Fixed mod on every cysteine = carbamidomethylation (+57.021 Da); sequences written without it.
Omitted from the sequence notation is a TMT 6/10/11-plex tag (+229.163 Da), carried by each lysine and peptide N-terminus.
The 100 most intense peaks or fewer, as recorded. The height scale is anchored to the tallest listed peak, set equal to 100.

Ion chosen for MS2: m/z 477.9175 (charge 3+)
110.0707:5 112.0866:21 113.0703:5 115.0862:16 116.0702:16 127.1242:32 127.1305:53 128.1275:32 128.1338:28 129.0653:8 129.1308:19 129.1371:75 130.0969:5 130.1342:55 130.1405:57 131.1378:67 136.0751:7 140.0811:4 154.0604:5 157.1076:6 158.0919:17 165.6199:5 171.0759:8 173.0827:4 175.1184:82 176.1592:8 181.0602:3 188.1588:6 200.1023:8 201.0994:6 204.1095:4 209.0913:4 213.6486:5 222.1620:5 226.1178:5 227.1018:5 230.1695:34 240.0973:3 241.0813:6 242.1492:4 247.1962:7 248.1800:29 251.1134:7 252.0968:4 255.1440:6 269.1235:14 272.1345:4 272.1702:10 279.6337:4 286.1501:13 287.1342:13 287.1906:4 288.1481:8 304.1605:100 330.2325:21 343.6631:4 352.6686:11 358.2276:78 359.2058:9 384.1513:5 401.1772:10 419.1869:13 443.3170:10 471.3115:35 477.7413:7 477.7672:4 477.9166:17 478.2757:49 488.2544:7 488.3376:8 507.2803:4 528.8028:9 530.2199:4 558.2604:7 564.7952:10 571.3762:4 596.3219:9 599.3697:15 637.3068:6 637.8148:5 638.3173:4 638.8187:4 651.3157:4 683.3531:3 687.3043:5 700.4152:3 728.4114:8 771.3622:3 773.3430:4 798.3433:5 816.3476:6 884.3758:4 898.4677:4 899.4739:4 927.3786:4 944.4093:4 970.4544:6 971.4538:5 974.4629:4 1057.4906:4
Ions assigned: 175.12 [y1], 304.16 [y2], 419.19 [y3], 288.15 [y4(2+)], 352.67 [y5(2+)], 358.23 [b1], 471.31 [b2], 599.37 [b3], 728.41 [b4], 507.28 [b6(2+)], 564.80 [b7(2+)], 157.11 [y1-H2O], 158.09 [y1-NH3], 286.15 [y2-H2O], 287.13 [y2-NH3], 401.18 [y3-H2O], 558.26 [y4-NH3], 279.63 [y4-NH3(2+)], 687.30 [y5-NH3], 343.66 [y5-H2O(2+)], 816.35 [y6-NH3], 944.41 [y7-NH3], 1057.49 [y8-NH3], 330.23 [a1], 443.32 [a2], 571.38 [a3], 700.42 [a4], 477.92 [parent(3+)], 242.15 [int. IQ], 272.13 [int. RD], 530.22 [int. EERD], 112.09 [immonium R-NH3], 230.17 [cleaved tag], 127.12 [tag reporter], 127.13 [tag reporter], 128.13 [tag reporter], 128.13 [tag reporter], 129.13 [tag reporter], 129.14 [tag reporter], 130.13 [tag reporter], 130.14 [tag reporter], 131.14 [tag reporter]
Leading candidate: QIQEERDER
Confidence in the match: 99%
Alternative assignments: n/a
Modified residues: only the fixed ones
Formula: C55[13C]4H99N18[15N]O22
Precursor error: -0.7 ppm
Share of listed intensity explained: 71%
Backbone bonds with an ion: 8 of 8
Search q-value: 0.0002
Source protein: U2 snRNP-associated SURP motif-containing protein (U2SURP, O15042)
Residues: 213-221
Species: Homo sapiens
Observed mass: 1430.731 Da

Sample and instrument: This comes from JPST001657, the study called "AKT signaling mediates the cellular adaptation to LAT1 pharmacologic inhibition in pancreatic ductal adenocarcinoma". Origin (species): Homo sapiens. The sample: strain: MIA PaCa-2; material: cells. The peptides come from proteins digested with trypsin. Data were collected on Q Exactive.